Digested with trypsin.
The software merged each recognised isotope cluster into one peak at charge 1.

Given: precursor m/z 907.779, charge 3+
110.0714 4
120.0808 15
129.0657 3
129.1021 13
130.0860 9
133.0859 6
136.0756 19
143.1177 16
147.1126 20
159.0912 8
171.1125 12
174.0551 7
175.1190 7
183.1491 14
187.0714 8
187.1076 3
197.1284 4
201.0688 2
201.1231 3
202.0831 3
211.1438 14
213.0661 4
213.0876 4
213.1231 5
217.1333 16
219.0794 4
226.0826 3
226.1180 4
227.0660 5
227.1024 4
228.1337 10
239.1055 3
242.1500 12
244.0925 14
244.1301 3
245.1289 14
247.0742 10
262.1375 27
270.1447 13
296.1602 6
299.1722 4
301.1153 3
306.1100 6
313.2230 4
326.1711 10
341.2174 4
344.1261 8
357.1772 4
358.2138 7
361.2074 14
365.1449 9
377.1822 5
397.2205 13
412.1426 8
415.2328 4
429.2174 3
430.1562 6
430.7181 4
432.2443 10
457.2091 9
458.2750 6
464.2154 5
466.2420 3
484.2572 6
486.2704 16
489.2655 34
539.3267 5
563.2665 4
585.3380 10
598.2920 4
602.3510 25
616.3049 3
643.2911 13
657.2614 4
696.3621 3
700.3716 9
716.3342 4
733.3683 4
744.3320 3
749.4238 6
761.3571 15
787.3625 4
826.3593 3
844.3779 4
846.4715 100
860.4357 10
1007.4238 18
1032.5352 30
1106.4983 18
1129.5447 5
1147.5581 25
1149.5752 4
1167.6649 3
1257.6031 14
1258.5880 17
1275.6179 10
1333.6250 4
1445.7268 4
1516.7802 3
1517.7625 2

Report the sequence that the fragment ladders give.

Neutral mass 2720.315 Da (precursor m/z 907.779, 3+).

Here is the y series, read from the C-terminus and starting from water plus a proton (19.018):
y1 147.1126: +128.0948 = K
y2 262.1375: +115.0249 = D
y3 361.2074: +99.0699 = V
y4 432.2443: +71.0369 = A
y5 489.2655: +57.0212 = G
y6 602.3510: +113.0855 = L/I
y7 749.4238: +147.0728 = F
y8 846.4715: +97.0477 = P
y 1032.5352: +186.0637 = a gap (could be W, or A + D, or E + G, in either order)
y 1147.5581: +115.0229 = D
y 1275.6179: +128.0598 = Q
y 1445.7268: +170.1089 = a gap (could be A + V, or G + L/I, in either order)
y 1516.7802: +71.0534 = A
Difference between MH+ and the last y ion: 1204.54 = a gap of unknown composition

b series, read from the N-terminus, beginning at a proton (1.007):
b2 247.0742: +246.0669 = a gap (could be D + M, in either order)
b3 344.1261: +97.0519 = P
b4 457.2091: +113.0830 = L/I
b5 643.2911: +186.0820 = W
b 1007.4238: +364.1327 = a gap of unknown composition
b 1106.4983: +99.0745 = V
b 1333.6250: +227.1267 = a gap (could be A + R, or L/I + N, or Q + V, in either order)

Between the cleavages of b 1106.4983 and y 1516.7802, by the precursor mass: 99.05 = V
Between the cleavages of b 1333.6250 and y 1445.7268, by the precursor mass: 57.02 = G
Between the cleavages of b 1333.6250 and y 1275.6179, by the precursor mass: 113.09 = L/I

The steps fix <gap 246.0669>PLW<gap 364.1327>VVAGLQD<gap 186.0637>PFLGAVDK, where a mass stands for residues that they leave open. L stands for leucine or isoleucine, which have the same mass.

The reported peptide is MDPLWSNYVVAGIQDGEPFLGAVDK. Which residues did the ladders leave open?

246.0669: MD, 246.067 by calculation
364.1327: SNY, 364.138 by calculation
186.0637: GE, 186.064 by calculation
Total: 2720.316 Da calculated, 2720.315 Da from the precursor.

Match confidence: 0.99
Ion assignments:
| m/z | ion |
|---|---|
| 120.0808 | imm(F) |
| 129.0657 | internal-AG |
| 129.1021 | y1-H2O+ |
| 130.0860 | y1-NH3+ |
| 136.0756 | imm(Y) |
| 143.1177 | internal-VA-CO |
| 147.1126 | y1+ |
| 159.0912 | imm(W) |
| 171.1125 | internal-VA |
| 183.1491 | internal-PL-CO |
| 187.0714 | internal-GE |
| 202.0831 | internal-SN |
| 211.1438 | internal-PL |
| 213.0876 | internal-DP |
| 217.1333 | internal-PF-CO |
| 219.0794 | a2+ |
| 227.1024 | internal-EP |
| 228.1337 | internal-VAG |
| 242.1500 | internal-IQ |
| 244.0925 | internal-QD |
| 244.1301 | y2-H2O+ |
| 245.1289 | internal-PF |
| 247.0742 | b2+ |
| 262.1375 | y2+ |
| 299.1722 | internal-GIQ |
| 301.1153 | internal-QDG |
| 326.1711 | internal-DPL |
| 341.2174 | internal-VAGI |
| 344.1261 | b3+ |
| 357.1772 | internal-IQD |
| 358.2138 | internal-PFL |
| 361.2074 | y3+ |
| 365.1449 | internal-SNY |
| 377.1822 | internal-NYV |
| 397.2205 | internal-PLW |
| 415.2328 | internal-PFLG |
| 429.2174 | a4+ |
| 430.1562 | internal-QDGE |
| 432.2443 | y4+ |
| 457.2091 | b4+ |
| 464.2154 | internal-SNYV |
| 484.2572 | internal-PLWS |
| 486.2704 | internal-PFLGA |
| 489.2655 | y5+ |
| 585.3380 | internal-PFLGAV |
| 602.3510 | y6+ |
| 643.2911 | b5+ |
| 749.4238 | y7+ |
| 761.3571 | internal-PLWSNY |
| 826.3593 | b7-H2O+ |
| 846.4715 | y8+ |
| 1007.4238 | b8+ |
| 1032.5352 | y10+ |
| 1106.4983 | b9+ |
| 1129.5447 | y11-H2O+ |
| 1147.5581 | y11+ |
| 1257.6031 | y12-H2O+ |
| 1258.5880 | b11-H2O+ |
| 1275.6179 | y12+ |
| 1333.6250 | b12+ |
| 1445.7268 | y14+ |
| 1516.7802 | y15+ |